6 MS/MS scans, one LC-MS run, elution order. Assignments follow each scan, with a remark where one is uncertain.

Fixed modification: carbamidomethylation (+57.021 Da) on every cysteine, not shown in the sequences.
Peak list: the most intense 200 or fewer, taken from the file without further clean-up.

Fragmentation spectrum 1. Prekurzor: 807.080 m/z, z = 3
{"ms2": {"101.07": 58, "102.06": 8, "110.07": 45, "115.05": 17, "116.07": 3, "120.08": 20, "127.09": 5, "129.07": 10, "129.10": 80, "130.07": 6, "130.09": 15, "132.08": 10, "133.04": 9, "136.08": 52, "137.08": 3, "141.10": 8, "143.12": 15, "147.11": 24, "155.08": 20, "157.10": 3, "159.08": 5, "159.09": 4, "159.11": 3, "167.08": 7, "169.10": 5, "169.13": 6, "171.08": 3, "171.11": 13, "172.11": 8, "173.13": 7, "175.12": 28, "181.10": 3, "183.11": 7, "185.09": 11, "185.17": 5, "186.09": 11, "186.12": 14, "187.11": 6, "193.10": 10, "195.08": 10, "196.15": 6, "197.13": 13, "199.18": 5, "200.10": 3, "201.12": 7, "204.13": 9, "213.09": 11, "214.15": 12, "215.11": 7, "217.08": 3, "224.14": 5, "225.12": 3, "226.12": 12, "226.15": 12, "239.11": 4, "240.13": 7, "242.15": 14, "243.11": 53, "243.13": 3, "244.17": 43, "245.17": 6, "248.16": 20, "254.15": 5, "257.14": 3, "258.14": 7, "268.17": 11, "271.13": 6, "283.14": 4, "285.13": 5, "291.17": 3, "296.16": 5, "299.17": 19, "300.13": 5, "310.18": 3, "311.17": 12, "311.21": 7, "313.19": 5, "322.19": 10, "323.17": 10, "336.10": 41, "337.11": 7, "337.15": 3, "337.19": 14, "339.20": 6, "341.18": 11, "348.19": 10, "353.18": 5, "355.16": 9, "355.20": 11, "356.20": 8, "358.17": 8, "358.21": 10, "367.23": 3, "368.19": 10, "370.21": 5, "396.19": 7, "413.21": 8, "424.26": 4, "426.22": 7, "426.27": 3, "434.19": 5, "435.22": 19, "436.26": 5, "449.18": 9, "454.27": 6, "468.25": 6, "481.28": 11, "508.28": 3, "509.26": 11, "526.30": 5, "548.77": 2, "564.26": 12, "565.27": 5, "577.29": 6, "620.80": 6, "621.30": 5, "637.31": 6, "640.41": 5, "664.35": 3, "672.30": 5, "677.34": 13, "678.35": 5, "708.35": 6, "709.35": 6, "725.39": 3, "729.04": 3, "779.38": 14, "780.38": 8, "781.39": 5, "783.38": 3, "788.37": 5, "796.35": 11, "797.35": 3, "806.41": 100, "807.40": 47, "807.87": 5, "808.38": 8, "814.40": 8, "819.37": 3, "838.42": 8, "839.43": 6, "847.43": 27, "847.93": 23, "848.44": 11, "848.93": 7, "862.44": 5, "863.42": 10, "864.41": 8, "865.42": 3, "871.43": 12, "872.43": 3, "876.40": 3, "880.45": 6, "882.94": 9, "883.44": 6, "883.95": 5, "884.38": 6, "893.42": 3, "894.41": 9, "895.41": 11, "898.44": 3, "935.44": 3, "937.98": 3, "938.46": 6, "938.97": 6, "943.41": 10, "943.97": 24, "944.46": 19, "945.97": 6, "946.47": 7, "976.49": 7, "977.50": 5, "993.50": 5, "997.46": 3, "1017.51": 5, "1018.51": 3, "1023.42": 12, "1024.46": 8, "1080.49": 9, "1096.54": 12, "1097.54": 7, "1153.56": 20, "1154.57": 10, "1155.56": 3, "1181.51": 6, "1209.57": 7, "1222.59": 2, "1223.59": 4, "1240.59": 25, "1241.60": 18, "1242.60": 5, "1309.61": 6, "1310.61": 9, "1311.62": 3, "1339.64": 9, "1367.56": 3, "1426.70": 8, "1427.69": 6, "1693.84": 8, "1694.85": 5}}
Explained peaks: 147.11: y1 +K | 204.13: y2 +G | 291.17: y3 +S | 348.19: y4 +G | 435.22: y5 +S | 564.26: y6 +E | 677.34: y7 +L | 814.40: y8 +H | 871.43: y9 +G | 1096.54: y11 +PQ | 548.77: y11^2 | 1153.56: y12 +G | 577.29: y12^2 | 1240.59: y13 +S | 620.80: y13^2 | 1426.70: y15 +SV | 1693.84: y18 +PGL | 847.43: y18^2 | 882.94: y19^2 +A | 115.05: b2 +GG | 243.11: b3 +Q | 413.21: b5 +IG | 526.30: b6 +L | 880.45: b10 | 129.10: y1-H2O | 130.09: y1-NH3 | 186.12: y2-H2O | 187.11: y2-NH3 | 1222.59: y13-H2O | 838.42: y18-H2O^2 | 938.46: y20-H2O^2 | 396.19: b5-NH3 | 508.28: b6-H2O | 862.44: b10-H2O | 863.42: b10-NH3 | 215.11: a3 | 226.12: internal-APG | 240.13: internal-GLS-H2O | 258.14: internal-GLS | 268.17: internal-PGL | 283.14: internal-GPQ | 299.17: internal-GQI | 339.20: internal-APGL | 341.18: internal-VSGP | 355.16: internal-Q[Deamidated]APG | 355.20: internal-PGLS | 454.27: internal-PGLSV | 101.07: immonium Q | 102.06: immonium E | 110.07: immonium H | 565.27: y6 13C | 621.30: y13^2 13C | 678.35: y7 13C | 847.93: y18^2 13C | 872.43: y9 13C | 883.44: y19^2 13C | 883.95: y19^2 13C2 | 938.97: y20-H2O^2 13C | 1097.54: y11 13C | 1154.57: y12 13C | 1241.60: y13 13C | 1242.60: y13 13C2 | 1427.69: y15 13C | 1694.85: y18 13C
Likeliest peptide: GGQIGLQ[Deamidated]APGLSVSGPQGHLESGSGK
P(correct): 90%
Alternatives: GGQIGLQAPGLSVSGPQGHLESGSGK with an M+1 precursor (10%)

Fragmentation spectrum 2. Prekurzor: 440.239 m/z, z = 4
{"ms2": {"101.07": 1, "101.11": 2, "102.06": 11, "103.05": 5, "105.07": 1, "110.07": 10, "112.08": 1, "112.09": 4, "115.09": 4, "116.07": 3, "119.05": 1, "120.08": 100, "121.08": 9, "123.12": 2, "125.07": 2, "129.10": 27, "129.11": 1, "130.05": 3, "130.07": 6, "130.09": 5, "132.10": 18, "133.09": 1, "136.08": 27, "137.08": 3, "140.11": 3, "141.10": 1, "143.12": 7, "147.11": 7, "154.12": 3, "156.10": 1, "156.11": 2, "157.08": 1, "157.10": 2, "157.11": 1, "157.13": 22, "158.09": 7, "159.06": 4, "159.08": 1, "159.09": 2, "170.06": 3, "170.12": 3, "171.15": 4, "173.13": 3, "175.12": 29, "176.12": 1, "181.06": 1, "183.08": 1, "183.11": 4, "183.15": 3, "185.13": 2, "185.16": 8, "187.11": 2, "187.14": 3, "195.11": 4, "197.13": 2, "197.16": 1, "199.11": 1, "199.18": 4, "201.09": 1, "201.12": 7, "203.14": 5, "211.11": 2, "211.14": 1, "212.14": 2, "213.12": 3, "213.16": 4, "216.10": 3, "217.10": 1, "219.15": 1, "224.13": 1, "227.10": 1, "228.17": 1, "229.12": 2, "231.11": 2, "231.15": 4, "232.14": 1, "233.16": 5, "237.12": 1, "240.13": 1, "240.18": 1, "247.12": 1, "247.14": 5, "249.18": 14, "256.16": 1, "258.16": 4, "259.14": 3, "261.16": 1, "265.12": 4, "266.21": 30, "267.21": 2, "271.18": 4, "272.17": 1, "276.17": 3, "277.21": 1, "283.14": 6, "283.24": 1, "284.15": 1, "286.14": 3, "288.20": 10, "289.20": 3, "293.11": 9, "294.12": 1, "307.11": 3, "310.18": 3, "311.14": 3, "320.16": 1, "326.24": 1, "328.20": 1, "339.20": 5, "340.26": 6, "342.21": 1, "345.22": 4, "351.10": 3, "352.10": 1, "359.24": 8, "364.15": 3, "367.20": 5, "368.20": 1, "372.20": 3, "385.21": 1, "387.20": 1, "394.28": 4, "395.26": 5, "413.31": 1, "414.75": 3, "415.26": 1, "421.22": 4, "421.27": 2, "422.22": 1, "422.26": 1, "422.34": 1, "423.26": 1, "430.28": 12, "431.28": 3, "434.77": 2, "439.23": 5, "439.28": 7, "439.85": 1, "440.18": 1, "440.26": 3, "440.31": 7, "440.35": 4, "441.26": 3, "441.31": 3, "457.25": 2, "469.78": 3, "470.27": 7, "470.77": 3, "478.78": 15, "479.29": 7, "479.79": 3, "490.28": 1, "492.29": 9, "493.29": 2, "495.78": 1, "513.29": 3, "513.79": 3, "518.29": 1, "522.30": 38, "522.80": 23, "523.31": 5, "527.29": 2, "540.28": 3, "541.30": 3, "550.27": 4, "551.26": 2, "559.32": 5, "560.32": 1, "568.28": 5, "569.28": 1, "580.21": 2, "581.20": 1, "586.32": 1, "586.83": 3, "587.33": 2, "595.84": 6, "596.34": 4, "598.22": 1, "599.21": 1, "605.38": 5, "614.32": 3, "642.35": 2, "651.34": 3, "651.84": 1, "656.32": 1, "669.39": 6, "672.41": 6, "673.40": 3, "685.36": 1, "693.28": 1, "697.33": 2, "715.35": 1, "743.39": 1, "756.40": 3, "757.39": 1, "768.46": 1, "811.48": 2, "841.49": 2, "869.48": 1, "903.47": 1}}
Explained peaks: 175.12: y1 +R | 288.20: y2 +L | 359.24: y3 +A | 430.28: y4 +A | 559.32: y5 +E | 672.41: y6 +L | 414.75: y7^2 +R | 478.78: y8^2 +Q | 522.30: y9^2 +S | 595.84: y10^2 +F | 276.17: b2 +KF | 568.28: b4 +YE | 157.11: y1-H2O | 158.09: y1-NH3 | 271.18: y2-NH3 | 342.21: y3-NH3 | 811.48: y7-NH3 | 469.78: y8-H2O^2 | 470.27: y8-NH3^2 | 513.29: y9-H2O^2 | 513.79: y9-NH3^2 | 586.83: y10-H2O^2 | 258.16: b2-H2O | 259.14: b2-NH3 | 421.22: b3-H2O | 550.27: b4-H2O | 697.33: b5-H2O | 656.32: b10-NH3^2 | 101.11: a1 | 540.28: a4 | 157.13: internal-AL-CO | 183.08: internal-EA-H2O | 185.13: internal-AL | 201.09: internal-EA | 216.10: internal-SQ | 256.16: internal-AAL | 265.12: internal-YE-CO | 283.14: internal-FY-CO | 293.11: internal-YE | 311.14: internal-FY | 364.15: internal-EFS | 372.20: internal-SQR | 385.21: internal-LEAA | 440.18: internal-FYE | 527.29: internal-QRLE | 101.07: immonium Q | 102.06: immonium E | 112.09: immonium R-NH3 | 120.08: immonium F | 129.11: immonium R | 136.08: immonium Y | 121.08: immonium F 13C | 137.08: immonium Y 13C | 176.12: y1 13C | 217.10: internal-SQ 13C | 289.20: y2 13C | 294.12: internal-YE 13C | 415.26: y7^2 13C | 431.28: y4 13C | 470.77: y8-NH3^2 13C | 479.29: y8^2 13C | 479.79: y8^2 13C2 | 522.80: y9^2 13C | 523.31: y9^2 13C2 | 560.32: y5 13C | 569.28: b4 13C | 587.33: y10-H2O^2 13C | 596.34: y10^2 13C
Likeliest peptide: KFYEFSQRLEAALR
P(correct): 99%
Alternatives: nothing close

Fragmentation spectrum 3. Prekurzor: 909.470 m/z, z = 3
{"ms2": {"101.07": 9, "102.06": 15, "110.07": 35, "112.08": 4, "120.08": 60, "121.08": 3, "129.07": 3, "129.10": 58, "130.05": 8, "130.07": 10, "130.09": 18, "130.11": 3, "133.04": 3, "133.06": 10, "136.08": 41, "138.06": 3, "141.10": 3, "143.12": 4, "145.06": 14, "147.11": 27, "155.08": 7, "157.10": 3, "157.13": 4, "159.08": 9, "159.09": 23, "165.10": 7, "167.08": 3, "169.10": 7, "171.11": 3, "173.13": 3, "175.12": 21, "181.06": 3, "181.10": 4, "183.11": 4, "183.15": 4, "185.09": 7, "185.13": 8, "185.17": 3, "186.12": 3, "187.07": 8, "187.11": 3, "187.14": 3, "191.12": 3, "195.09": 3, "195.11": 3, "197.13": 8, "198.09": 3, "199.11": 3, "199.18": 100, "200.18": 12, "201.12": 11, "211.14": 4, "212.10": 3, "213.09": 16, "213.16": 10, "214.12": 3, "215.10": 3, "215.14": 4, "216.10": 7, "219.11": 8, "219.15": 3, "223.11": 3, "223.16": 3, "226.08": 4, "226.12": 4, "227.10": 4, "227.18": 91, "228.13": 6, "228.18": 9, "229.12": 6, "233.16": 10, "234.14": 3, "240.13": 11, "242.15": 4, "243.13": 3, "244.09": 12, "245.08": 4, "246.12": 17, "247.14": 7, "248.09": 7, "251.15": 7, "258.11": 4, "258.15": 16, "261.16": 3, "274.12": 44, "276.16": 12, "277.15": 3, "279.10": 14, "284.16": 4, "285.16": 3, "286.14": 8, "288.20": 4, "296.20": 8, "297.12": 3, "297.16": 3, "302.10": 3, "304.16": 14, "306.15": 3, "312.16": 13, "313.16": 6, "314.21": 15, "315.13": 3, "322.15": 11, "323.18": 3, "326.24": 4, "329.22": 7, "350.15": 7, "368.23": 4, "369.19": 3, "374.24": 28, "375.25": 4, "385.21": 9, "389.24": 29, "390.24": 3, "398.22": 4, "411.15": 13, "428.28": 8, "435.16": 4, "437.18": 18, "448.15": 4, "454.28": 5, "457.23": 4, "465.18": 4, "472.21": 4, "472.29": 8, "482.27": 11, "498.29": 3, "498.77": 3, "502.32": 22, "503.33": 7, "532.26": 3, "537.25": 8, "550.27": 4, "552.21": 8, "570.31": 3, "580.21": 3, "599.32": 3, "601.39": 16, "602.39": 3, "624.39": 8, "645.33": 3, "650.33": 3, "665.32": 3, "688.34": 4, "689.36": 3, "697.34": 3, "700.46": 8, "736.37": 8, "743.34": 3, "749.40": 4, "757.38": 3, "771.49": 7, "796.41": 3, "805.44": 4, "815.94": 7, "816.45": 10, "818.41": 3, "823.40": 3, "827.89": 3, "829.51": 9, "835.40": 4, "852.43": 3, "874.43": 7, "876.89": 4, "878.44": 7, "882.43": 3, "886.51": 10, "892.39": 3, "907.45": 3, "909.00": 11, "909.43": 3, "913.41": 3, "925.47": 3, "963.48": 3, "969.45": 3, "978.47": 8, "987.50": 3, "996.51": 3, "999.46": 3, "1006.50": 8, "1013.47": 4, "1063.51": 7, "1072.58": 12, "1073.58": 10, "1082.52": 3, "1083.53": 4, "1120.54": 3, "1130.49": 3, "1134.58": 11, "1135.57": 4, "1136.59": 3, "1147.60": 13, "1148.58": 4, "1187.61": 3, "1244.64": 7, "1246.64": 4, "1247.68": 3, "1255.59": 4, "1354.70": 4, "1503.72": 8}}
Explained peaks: 147.11: y1 +K | 276.16: y2 +E | 389.24: y3 +L | 502.32: y4 +I | 601.39: y5 +V | 700.46: y6 +V | 771.49: y7 +A | 1072.58: y10 +GED | 1187.61: y11 +D | 1244.64: y12 +G | 1503.72: y15 +SGD | 1120.54: y22^2 | 227.18: b2 +II | 374.24: b3 +F | 624.39: b5 +LH | 1063.51: b21^2 | 129.10: y1-H2O | 130.09: y1-NH3 | 258.15: y2-H2O | 130.07: y2-NH3^2 | 969.45: b19-H2O^2 | 199.18: a2 | 143.12: internal-AV-CO | 145.06: internal-SG | 159.08: internal-AS | 171.11: internal-AV | 185.17: internal-VI-CO | 186.12: internal-GK | 187.07: internal-GE | 187.11: internal-VN[Deamidated]-CO | 195.09: internal-HG | 198.09: internal-ASG-H2O | 213.16: internal-VI | 215.10: internal-VN[Deamidated] | 215.14: internal-LE-CO | 216.10: internal-ASG | 223.16: internal-LH-CO | 233.16: internal-IF-CO | 243.13: internal-LE | 245.08: internal-N[Deamidated]E | 251.15: internal-LH | 261.16: internal-IF | 286.14: internal-DAV | 302.10: internal-DGE | 323.18: internal-HGK | 326.24: internal-VIL | 385.21: internal-DAVV | 398.22: internal-FLH | 102.06: immonium E | 110.07: immonium H | 120.08: immonium F | 121.08: immonium F 13C | 200.18: a2 13C | 228.18: b2 13C | 375.25: b3 13C | 390.24: y3 13C | 503.33: y4 13C | 602.39: y5 13C | 1073.58: y10 13C
Likeliest peptide: IIFLHGKVN[Deamidated]EASGDGDGEDAVVILEK
P(correct): 95%
Alternatives: nothing close

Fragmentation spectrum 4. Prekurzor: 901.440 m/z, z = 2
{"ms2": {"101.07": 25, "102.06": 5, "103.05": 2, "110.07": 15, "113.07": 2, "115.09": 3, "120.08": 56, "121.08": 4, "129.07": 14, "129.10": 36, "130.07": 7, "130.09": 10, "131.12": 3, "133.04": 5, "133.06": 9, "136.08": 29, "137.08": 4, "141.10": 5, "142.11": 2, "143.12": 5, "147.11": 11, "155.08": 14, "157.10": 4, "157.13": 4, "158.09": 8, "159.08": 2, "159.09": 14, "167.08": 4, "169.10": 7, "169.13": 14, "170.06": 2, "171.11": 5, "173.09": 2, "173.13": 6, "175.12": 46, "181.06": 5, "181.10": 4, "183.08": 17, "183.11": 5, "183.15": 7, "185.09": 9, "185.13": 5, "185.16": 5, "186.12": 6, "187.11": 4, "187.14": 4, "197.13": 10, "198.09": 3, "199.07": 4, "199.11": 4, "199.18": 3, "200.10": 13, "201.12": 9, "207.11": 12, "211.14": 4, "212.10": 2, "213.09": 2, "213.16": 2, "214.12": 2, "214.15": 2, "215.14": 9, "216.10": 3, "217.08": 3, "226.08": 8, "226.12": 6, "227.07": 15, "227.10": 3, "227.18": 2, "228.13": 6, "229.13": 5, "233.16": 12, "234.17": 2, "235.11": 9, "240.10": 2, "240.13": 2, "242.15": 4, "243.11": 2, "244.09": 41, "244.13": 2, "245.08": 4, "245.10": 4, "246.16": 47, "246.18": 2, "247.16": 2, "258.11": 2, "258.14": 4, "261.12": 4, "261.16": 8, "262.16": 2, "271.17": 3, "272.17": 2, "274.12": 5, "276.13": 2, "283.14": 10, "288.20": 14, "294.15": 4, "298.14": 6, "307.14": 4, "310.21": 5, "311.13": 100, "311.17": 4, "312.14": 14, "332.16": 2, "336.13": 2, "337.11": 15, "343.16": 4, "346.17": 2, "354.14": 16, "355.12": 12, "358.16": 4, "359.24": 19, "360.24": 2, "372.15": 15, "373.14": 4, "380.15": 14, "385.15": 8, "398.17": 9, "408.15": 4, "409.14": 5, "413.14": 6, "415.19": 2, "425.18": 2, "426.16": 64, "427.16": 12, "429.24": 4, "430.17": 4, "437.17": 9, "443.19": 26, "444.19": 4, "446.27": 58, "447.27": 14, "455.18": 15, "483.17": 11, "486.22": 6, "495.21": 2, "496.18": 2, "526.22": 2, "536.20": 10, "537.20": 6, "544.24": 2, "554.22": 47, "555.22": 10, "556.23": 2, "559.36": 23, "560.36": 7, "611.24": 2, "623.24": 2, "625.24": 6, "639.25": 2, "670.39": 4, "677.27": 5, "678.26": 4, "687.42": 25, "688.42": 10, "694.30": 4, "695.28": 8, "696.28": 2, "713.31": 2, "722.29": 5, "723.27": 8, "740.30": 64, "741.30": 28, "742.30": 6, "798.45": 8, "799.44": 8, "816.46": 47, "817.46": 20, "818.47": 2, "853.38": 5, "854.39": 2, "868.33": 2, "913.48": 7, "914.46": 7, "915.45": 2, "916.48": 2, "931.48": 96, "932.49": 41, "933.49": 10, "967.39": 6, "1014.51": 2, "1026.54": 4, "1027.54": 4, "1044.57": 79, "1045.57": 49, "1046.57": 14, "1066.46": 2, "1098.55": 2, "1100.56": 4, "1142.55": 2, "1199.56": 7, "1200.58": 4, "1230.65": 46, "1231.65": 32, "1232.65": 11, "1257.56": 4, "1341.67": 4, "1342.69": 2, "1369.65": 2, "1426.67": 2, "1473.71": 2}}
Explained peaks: 175.12: y1 +R | 246.16: y2 +A | 359.24: y3 +I | 446.27: y4 +S | 559.36: y5 +L | 687.42: y6 +Q | 816.46: y7 +E | 931.48: y8 +D | 1044.57: y9 +L | 1230.65: y10 +W | 200.10: b2 +QA | 443.19: b4 +QD | 158.09: y1-NH3 | 229.13: y2-NH3 | 429.24: y4-NH3 | 670.39: y6-NH3 | 798.45: y7-H2O | 913.48: y8-H2O | 914.46: y8-NH3 | 1341.67: y11-H2O | 183.08: b2-NH3 | 311.13: b3-NH3 | 425.18: b4-H2O | 426.16: b4-NH3 | 554.22: b5-H2O | 740.30: b6-H2O | 853.38: b7-H2O | 101.07: a1 | 415.19: a4 | 157.13: internal-IA-CO | 173.13: internal-LS-CO | 183.11: internal-LS-H2O | 185.13: internal-IA | 201.12: internal-LS | 214.15: internal-QL-CO | 216.10: internal-QD-CO | 217.08: internal-DQ[Deamidated]-CO | 240.10: internal-EQ-H2O | 242.15: internal-QL | 244.09: internal-QD | 245.08: internal-DQ[Deamidated] | 258.11: internal-EQ | 358.16: internal-LDE | 544.24: internal-DQ[Deamidated]WL | 102.06: immonium E | 159.09: immonium W | 245.10: internal-QD 13C | 247.16: y2 13C | 312.14: b3-NH3 13C | 360.24: y3 13C | 427.16: b4-NH3 13C | 444.19: b4 13C | 447.27: y4 13C | 555.22: b5-H2O 13C | 556.23: b5-H2O 13C2 | 560.36: y5 13C | 688.42: y6 13C | 741.30: b6-H2O 13C | 742.30: b6-H2O 13C2 | 817.46: y7 13C | 818.47: y7 13C2 | 854.39: b7-H2O 13C | 932.49: y8 13C | 933.49: y8 13C2 | 1045.57: y9 13C | 1046.57: y9 13C2 | 1231.65: y10 13C | 1232.65: y10 13C2
Likeliest peptide: QAQDQ[Deamidated]WLDEQLSIAR
P(correct): 85%
Alternatives: QAQDQWLDEQLSIAR with an M+1 precursor (5%); Q[Deamidated]AQDQWLDEQLSIAR (5%)

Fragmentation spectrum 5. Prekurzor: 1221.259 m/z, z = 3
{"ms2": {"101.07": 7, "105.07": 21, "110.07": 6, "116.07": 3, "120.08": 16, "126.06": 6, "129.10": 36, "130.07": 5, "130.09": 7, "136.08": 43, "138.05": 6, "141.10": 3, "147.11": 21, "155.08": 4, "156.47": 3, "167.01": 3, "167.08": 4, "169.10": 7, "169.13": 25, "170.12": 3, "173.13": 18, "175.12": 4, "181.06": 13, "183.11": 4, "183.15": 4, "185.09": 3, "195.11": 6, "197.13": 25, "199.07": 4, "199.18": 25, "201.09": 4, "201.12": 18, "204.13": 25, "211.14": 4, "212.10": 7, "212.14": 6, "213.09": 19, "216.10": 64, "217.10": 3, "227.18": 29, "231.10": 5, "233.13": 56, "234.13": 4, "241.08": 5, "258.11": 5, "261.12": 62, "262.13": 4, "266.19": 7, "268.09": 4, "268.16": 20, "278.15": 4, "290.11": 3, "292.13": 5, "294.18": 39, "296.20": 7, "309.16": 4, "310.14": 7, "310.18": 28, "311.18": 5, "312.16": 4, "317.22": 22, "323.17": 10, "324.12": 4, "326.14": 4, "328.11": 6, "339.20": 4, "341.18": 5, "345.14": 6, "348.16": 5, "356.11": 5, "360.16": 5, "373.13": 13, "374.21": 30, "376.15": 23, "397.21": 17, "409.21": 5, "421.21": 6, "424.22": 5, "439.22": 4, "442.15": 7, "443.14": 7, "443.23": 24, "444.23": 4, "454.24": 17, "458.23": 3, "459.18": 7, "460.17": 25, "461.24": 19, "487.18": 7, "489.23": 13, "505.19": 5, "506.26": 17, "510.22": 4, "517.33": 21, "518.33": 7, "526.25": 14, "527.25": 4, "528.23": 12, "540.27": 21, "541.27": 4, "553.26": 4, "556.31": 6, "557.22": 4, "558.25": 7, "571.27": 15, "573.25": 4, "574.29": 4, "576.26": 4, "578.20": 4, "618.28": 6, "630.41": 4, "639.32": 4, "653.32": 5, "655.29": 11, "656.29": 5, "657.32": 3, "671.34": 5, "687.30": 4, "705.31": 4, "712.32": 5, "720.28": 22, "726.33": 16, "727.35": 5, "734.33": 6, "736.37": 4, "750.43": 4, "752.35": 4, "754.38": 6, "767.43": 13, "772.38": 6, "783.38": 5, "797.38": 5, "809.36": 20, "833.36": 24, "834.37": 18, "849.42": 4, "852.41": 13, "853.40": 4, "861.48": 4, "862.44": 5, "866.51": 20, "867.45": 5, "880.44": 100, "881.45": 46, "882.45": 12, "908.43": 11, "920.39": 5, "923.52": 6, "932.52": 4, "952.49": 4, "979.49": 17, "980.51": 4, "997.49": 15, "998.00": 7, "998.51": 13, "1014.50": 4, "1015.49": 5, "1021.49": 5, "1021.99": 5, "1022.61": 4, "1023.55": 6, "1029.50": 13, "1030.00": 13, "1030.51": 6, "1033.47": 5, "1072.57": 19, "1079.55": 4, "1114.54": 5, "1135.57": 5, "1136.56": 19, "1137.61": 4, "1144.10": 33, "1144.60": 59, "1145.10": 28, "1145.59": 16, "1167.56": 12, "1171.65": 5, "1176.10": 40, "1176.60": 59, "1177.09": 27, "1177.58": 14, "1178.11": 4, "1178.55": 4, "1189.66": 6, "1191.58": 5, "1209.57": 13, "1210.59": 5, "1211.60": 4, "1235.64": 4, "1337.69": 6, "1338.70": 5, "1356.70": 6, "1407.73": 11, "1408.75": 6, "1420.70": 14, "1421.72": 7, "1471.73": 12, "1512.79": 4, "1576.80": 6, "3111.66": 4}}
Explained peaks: 147.11: y1 +K | 310.18: y2 +Y | 439.22: y3 +E | 540.27: y4 +T | 639.32: y5 +V | 783.38: y7 +GS | 880.44: y8 +P | 979.49: y9 +V | 1337.69: y12 +KTE | 1029.50: y18^2 | 1176.10: y21^2 +PPV | 1471.73: y26^2 | 216.10: b2 +SQ | 345.14: b3 +E | 460.17: b4 +D | 557.22: b5 +P | 720.28: b6 +Y | 833.36: b7 +L | 920.39: b8 +S | 1033.47: b9 +I | 129.10: y1-H2O | 130.09: y1-NH3 | 421.21: y3-H2O | 862.44: y8-H2O | 1191.58: y11-H2O | 1144.10: y21-CH4SO^2 | 1167.56: y21-NH3^2 | 199.07: b2-NH3 | 328.11: b3-NH3 | 442.15: b4-H2O | 443.14: b4-NH3 | 1015.49: b9-H2O | 1178.55: b10-H2O | 294.18: internal-PPV | 310.14: internal-DPP | 312.16: internal-VPD | 341.18: internal-VPGS | 373.13: internal-QED | 374.21: internal-PYL | 376.15: internal-DPY | 409.21: internal-DPPV | 461.24: internal-PYLS | 489.23: internal-DPYL | 505.19: internal-EDPY | 506.26: internal-PPVPD | 571.27: internal-PGSVTE | 101.07: immonium Q | 120.08: immonium F | 136.08: immonium Y | 217.10: b2 13C | 311.18: y2 13C | 541.27: y4 13C | 834.37: b7 13C | 881.45: y8 13C | 882.45: y8 13C2 | 1030.00: y18^2 13C | 1030.51: y18^2 13C2 | 1144.60: y21-CH4SO^2 13C | 1145.10: y21-CH4SO^2 13C2 | 1176.60: y21^2 13C | 1338.70: y12 13C
Likeliest peptide: SQEDPYLSIYDPPVPDFTIM[Oxidation]KTEVPGSVTEYK
P(correct): 90%
Alternatives: nothing close

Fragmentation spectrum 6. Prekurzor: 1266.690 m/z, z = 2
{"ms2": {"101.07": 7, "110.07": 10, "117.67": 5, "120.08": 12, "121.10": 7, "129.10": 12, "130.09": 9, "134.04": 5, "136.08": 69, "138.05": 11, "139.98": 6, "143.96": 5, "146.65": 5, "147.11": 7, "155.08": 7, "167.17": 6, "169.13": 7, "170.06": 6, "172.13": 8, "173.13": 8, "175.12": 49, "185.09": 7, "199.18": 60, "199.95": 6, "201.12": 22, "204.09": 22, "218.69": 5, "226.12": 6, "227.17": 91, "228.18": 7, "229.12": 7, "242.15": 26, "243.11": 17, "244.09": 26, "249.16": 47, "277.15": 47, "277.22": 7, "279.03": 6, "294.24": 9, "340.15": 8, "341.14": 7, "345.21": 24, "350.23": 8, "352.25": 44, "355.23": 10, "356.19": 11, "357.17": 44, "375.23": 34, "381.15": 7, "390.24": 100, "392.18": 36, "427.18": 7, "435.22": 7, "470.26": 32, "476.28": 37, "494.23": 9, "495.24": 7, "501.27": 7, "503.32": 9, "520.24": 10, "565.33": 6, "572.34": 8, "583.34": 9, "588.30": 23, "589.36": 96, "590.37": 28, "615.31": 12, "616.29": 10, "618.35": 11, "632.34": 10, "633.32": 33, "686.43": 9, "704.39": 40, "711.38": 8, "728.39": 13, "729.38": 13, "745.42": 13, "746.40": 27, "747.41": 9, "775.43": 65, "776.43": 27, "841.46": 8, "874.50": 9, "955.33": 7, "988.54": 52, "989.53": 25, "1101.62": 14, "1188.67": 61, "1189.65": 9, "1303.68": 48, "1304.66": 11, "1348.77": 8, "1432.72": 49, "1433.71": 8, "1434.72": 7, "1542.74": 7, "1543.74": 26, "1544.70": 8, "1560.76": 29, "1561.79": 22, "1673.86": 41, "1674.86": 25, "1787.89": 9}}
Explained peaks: 175.12: y1 +R | 375.23: y3 +SL | 476.28: y4 +T | 589.36: y5 +L | 704.39: y6 +D | 775.43: y7 +A | 874.50: y8 +V | 988.54: y9 +N | 1101.62: y10 +L | 1303.68: y12 +DS | 1432.72: y13 +E | 1673.86: y15 +LQ | 227.17: b2 +II | 390.24: b3 +Y | 503.32: b4 +L | 618.35: b5 +N[Deamidated] | 746.40: b6 +Q | 572.34: y5-NH3 | 728.39: b6-H2O | 729.38: b6-NH3 | 199.18: a2 | 173.13: internal-SL-CO | 201.12: internal-SL | 229.12: internal-LN[Deamidated] | 242.15: internal-QL | 244.09: internal-N[Deamidated]Q | 249.16: internal-IY-CO | 277.15: internal-IY | 355.23: internal-QLL | 357.17: internal-LN[Deamidated]Q | 392.18: internal-YLN[Deamidated] | 470.26: internal-LN[Deamidated]QL | 520.24: internal-YLN[Deamidated]Q | 101.07: immonium Q | 136.08: immonium Y | 228.18: b2 13C | 590.37: y5 13C | 747.41: b6 13C | 776.43: y7 13C | 1674.86: y15 13C
Likeliest peptide: IIYLN[Deamidated]QLLQEDSLNVADLTSLR
P(correct): 55%
Alternatives: IIYLNQLLQEDSLNVADLTSLR with an M+1 precursor (25%); IIYLNQ[Deamidated]LLQEDSLNVADLTSLR (5%)

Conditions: The sample was sourced from Homo sapiens. Cytoplasmic protein fraction of PBMCs, tryptic digestion, shotgun LC-MS/MS on a Q Exactive. Sample details: material: peripheral blood mononuclear cells; treatment: inflammatory stimulation; extract: cytoplasmic protein fraction; method: Q Exactive, shotgun LC-MS/MS. The enzyme used for digestion was trypsin. Fragment ions were generated by HCD.